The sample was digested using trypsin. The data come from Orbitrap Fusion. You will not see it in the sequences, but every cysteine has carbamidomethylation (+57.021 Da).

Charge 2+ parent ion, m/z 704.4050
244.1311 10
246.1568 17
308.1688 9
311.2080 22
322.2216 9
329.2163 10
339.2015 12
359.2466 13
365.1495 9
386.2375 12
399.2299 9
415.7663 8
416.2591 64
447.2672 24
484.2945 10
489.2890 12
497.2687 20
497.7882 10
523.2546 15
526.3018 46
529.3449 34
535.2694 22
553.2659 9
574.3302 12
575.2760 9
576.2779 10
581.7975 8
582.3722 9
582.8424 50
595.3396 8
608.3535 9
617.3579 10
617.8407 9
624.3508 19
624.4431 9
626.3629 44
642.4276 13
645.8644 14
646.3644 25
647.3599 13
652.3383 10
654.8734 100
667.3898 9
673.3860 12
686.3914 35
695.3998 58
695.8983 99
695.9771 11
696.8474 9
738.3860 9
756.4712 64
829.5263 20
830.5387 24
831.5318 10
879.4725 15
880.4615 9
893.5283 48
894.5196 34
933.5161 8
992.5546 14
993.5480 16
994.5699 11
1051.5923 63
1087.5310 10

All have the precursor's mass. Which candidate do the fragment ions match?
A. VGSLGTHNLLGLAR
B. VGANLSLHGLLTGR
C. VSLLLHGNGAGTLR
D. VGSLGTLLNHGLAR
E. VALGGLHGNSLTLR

The answer is A. A count of matched b and y ions gives 20 for A, 3 for B, 3 for C, 15 for D and 2 for E.

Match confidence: confident
Peak assignments: 244.1311 b3, 246.1568 y2, 339.2015 b4-H2O, 359.2466 y3, 399.2299 y4-NH3, 416.2591 y4, 447.2672 y8++, 489.2890 y9-NH3++, 497.2687 b6-H2O, 497.7882 y9++, 526.3018 y10++, 529.3449 y5, 574.3302 y11-NH3++, 582.8424 y11++, 608.3535 b13-H2O++, 617.3579 b13++, 617.8407 y12-NH3++, 626.3629 y12++, 642.4276 y6, 645.8644 y13-H2O++, 646.3644 y13-NH3++, 652.3383 b7, 654.8734 y13++, 695.3998 prec-H2O++, 695.8983 prec-NH3++, 756.4712 y7, 879.4725 b9, 893.5283 y8, 992.5546 b10, 994.5699 y9, 1051.5923 y10